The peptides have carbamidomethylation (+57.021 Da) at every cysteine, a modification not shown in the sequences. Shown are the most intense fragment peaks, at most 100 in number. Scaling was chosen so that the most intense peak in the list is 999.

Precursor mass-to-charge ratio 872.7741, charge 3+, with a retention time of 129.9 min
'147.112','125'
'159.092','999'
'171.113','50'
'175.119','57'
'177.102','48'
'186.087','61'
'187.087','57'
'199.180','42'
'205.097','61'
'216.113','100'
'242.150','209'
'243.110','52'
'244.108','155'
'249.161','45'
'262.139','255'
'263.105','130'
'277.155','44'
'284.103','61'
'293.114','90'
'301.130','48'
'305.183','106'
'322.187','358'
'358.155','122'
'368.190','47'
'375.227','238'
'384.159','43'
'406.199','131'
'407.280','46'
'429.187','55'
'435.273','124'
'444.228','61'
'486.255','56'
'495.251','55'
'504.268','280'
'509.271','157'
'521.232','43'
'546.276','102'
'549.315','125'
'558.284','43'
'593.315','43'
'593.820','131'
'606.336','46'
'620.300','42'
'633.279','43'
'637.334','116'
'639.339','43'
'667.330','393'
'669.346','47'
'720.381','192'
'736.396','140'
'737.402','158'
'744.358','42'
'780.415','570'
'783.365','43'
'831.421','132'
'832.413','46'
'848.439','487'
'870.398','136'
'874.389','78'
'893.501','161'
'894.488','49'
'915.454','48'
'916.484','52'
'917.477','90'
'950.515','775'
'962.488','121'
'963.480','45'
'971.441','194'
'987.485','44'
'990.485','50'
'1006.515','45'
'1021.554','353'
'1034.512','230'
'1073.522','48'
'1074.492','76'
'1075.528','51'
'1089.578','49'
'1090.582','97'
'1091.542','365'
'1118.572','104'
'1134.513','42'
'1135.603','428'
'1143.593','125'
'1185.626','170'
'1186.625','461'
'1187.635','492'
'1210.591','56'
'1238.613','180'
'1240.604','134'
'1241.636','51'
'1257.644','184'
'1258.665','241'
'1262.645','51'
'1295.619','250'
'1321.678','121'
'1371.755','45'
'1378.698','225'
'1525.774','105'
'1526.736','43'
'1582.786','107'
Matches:
#1 IAHLNGNQWGFGWNAGILYELDK (prob. 99%)
Modifications: none; Elemental formula: C122H174N32O33; Intensity explained: 64%; Organism: Escherichia coli
Labelled peaks: 147.112 y1; 159.092 Imm-W; 171.113 internal-GI; 177.102 internal-GF-CO; 186.087 internal-NA; 205.097 internal-GF; 216.113 internal-WG-CO; 242.150 internal-AGI; 243.110 internal-NQ; 244.108 internal-WG; 249.161 internal-LY-CO; 262.139 y2; 277.155 internal-LY; 293.114 internal-YE; 301.130 internal-WN; 322.187 b3; 375.227 y3; 406.199 internal-LYE; 407.280 a4; 429.187 internal-NQW; 435.273 b4; 486.255 y4-H2O; 504.268 y4; 546.276 b10++; 549.315 b5; 606.336 b6; 667.330 y5; 720.381 b7; 780.415 y6; 831.421 b8-NH3; 848.439 b8; 893.501 y7; 950.515 y8; 1021.554 y9; 1034.512 b9; 1073.522 b10-H2O; 1091.542 b10; 1118.572 y10-NH3; 1135.603 y10; 1238.613 b11; 1295.619 b12; 1321.678 y11; 1378.698 y12; 1525.774 y13; 1582.786 y14

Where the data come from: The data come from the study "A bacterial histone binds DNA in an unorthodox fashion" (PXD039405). Conditions of this sample: organism: Bdellovibrio bacteriovorus; material: cells; extract: whole cell extract; method: Q Exactive, HCD, 120 min gradient. Proteins were proteolysed with trypsin. Frag. method: HCD.